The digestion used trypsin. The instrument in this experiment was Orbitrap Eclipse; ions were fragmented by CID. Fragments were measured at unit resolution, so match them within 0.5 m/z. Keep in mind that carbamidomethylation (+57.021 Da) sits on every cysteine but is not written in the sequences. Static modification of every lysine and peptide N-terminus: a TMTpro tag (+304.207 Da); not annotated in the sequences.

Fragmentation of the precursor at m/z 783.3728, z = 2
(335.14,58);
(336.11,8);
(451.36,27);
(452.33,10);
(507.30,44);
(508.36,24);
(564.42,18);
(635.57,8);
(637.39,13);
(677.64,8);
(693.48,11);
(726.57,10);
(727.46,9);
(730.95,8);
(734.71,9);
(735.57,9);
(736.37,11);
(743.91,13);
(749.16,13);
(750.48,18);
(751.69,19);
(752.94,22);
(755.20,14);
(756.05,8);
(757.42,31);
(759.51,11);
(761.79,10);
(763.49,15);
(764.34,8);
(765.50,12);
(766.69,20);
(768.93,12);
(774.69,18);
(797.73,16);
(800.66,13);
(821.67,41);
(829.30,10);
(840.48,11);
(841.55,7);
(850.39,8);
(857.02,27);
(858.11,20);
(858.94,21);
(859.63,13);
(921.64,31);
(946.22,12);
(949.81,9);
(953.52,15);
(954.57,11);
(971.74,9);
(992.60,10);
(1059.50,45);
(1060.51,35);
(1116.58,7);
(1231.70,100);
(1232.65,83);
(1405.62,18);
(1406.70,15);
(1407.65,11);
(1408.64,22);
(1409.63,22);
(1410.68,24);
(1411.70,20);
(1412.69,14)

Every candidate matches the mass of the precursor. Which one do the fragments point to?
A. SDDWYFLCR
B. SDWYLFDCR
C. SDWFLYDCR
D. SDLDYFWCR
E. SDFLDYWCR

(C)

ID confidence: almost certain
Identified fragments: 335.14 (y2), 507.30 (b2), 693.48 (b3), 726.57 (y5), 774.69 (prec-H2O 2+), 840.48 (b4), 841.55 (b4 iso1), 953.52 (b5), 954.57 (b5 iso1), 1059.50 (y7), 1060.51 (y7 iso1), 1116.58 (b6), 1231.70 (b7), 1232.65 (b7 iso1)